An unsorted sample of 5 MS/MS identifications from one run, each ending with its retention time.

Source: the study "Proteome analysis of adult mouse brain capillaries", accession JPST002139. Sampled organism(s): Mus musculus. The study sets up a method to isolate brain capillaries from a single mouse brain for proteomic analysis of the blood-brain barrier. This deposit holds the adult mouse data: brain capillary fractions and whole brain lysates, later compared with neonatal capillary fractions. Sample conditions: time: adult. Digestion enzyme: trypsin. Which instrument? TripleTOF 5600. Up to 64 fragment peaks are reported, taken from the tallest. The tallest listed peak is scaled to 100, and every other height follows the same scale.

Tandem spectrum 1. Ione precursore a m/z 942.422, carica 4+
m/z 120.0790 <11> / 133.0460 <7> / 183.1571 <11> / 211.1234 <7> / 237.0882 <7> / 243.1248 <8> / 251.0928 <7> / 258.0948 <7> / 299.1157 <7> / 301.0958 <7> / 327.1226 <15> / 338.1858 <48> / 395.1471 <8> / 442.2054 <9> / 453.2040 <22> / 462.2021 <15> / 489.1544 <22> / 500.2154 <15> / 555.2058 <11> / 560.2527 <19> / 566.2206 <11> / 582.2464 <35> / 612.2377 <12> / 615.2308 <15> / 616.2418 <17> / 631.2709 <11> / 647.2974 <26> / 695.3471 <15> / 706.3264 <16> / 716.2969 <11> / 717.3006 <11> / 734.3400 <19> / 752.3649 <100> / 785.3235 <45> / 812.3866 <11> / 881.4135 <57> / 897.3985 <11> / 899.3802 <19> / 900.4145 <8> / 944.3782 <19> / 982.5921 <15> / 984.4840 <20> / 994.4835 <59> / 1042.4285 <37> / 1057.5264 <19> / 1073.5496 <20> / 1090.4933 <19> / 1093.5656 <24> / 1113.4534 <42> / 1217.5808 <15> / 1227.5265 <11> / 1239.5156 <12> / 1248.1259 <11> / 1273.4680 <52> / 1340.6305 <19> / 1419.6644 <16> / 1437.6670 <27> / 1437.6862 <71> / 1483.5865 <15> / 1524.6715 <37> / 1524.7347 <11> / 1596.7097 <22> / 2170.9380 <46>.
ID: GLPNDC[+57.0215]QPC[+57.0215]AC[+57.0215]PLISPSNNFSPSC[+57.0215]VLEGLEDYR 0.99
Assignments: Imm-F (120.0790), y2 (338.1858), y3 (453.2040), y4 (582.2464), y5 (695.3471), y6-H2O (734.3400), y6 (752.3649), b7 (785.3235), y7 (881.4135), y8 (994.4835), b9 (1042.4285), y9 (1093.5656), b10 (1113.4534), b11 (1273.4680), y11 (1340.6305), y12-H2O (1419.6644), y12 (1437.6670), b13 (1483.5865), y13 (1524.6715), b14 (1596.7097), y19 (2170.9380)
tR = 70.8 min

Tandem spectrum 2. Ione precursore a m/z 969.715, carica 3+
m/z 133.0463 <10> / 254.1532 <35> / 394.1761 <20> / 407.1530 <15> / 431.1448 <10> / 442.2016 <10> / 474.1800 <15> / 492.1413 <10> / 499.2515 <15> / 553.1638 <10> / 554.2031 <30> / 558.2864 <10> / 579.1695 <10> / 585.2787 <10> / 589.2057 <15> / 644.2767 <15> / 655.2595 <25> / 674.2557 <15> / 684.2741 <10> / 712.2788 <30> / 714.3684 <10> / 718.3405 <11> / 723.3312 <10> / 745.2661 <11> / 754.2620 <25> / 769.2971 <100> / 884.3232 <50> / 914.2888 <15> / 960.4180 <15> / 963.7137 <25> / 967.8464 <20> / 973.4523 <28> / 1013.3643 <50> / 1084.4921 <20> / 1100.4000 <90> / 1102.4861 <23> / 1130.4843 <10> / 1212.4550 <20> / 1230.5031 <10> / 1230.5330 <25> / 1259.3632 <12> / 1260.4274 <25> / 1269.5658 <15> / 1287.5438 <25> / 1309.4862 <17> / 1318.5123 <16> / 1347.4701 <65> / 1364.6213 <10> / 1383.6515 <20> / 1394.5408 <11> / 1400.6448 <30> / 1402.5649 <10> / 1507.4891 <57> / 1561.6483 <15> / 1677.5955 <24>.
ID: GTLPDTC[+57.0215]DLEQGLC[+57.0215]SC[+57.0215]SEDGGTC[+57.0215]SC[+57.0215]K 0.99
Assignments: b3-H2O (254.1532), y3 (394.1761), int DTC[+57.0215]D (492.1413), y4 (554.2031), b6 (585.2787), y5 (655.2595), y6 (712.2788), y13++ (754.2620), y7 (769.2971), y8 (884.3232), parent-H2O+++ (963.7137), y17++ (967.8464), y9 (1013.3643), y10 (1100.4000), b10 (1102.4861), y21++ (1212.4550), b11 (1230.5330), y11 (1260.4274), b12-H2O (1269.5658), b12 (1287.5438), y23-H2O++ (1309.4862), y23++ (1318.5123), y12 (1347.4701), b13 (1400.6448), y13 (1507.4891), y15 (1677.5955)
tR = 48.7 min

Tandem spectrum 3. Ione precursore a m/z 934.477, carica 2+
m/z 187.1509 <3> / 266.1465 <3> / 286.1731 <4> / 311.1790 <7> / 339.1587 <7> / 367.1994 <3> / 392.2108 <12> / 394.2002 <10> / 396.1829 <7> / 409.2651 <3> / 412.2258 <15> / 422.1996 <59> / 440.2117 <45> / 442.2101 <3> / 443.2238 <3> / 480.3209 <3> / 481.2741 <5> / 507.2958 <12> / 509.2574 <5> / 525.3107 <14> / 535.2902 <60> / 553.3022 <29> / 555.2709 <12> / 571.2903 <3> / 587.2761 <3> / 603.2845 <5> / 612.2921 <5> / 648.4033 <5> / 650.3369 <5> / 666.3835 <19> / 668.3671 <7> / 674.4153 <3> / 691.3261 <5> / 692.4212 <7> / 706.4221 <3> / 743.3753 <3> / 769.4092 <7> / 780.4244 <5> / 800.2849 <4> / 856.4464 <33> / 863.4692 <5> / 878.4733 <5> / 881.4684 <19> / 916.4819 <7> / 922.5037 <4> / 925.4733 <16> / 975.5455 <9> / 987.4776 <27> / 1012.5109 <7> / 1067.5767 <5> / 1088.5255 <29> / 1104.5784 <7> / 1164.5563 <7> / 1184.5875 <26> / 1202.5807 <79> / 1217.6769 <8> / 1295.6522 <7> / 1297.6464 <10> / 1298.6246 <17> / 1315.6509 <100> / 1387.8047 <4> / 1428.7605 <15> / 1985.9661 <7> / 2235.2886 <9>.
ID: [-17.0265]-QLNTILNTMSTIYSTGK 0.99
Assignments: y4 (392.2108), b4-H2O (422.1996), b4 (440.2117), b5-H2O (535.2902), b5 (553.3022), y5 (555.2709), b6 (666.3835), y6 (668.3671), y7 (769.4092), b7 (780.4244), y8 (856.4464), b8-H2O (863.4692), b8 (881.4684), parent-H2O++ (925.4733), y9 (987.4776), b9 (1012.5109), y10 (1088.5255), y11 (1202.5807), b12-H2O (1295.6522), y12-H2O (1297.6464), y12-NH3 (1298.6246), y12 (1315.6509), y13 (1428.7605)
tR = 74.1 min

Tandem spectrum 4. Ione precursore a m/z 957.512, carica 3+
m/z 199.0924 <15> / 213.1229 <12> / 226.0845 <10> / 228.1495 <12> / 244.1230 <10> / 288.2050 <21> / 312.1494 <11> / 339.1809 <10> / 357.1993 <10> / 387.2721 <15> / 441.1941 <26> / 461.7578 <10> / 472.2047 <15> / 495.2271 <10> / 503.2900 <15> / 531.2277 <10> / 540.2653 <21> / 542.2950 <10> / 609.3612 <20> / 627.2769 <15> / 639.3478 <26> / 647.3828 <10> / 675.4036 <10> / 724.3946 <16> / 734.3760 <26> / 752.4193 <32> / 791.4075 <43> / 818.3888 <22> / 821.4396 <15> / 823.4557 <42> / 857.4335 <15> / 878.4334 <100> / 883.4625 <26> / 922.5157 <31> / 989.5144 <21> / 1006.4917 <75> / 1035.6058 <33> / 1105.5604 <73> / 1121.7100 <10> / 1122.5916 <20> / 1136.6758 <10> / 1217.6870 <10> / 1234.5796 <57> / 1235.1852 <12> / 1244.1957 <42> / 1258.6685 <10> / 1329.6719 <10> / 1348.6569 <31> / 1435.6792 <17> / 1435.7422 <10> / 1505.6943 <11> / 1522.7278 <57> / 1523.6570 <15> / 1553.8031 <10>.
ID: VIAPVDEVVISILSSNEVQSGSEMVLR 0.99
Assignments: y2 (288.2050), y3 (387.2721), int PVDE (441.1941), int PVDEV (540.2653), b7 (724.3946), y6 (734.3760), y7 (791.4075), y15++ (818.3888), b8 (823.4557), y8 (878.4334), b9 (922.5157), y9 (1006.4917), b10 (1035.6058), y10 (1105.5604), y25++ (1329.6719), y12 (1348.6569), y13 (1435.6792), y14-NH3 (1505.6943), y14 (1522.7278)
tR = 73.6 min

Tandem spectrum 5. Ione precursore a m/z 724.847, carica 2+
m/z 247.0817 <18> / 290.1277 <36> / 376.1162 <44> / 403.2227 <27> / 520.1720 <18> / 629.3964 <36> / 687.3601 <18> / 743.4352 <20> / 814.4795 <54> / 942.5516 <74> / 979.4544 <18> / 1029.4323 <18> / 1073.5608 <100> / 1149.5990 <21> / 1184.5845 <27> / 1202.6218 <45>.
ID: DMEMQANLLLDR 0.99
Assignments: b3 (376.1162), y3 (403.2227), y5 (629.3964), y6 (743.4352), y7 (814.4795), y8 (942.5516), b9-NH3 (1029.4323), y9 (1073.5608), y10 (1202.6218)
tR = 57.2 min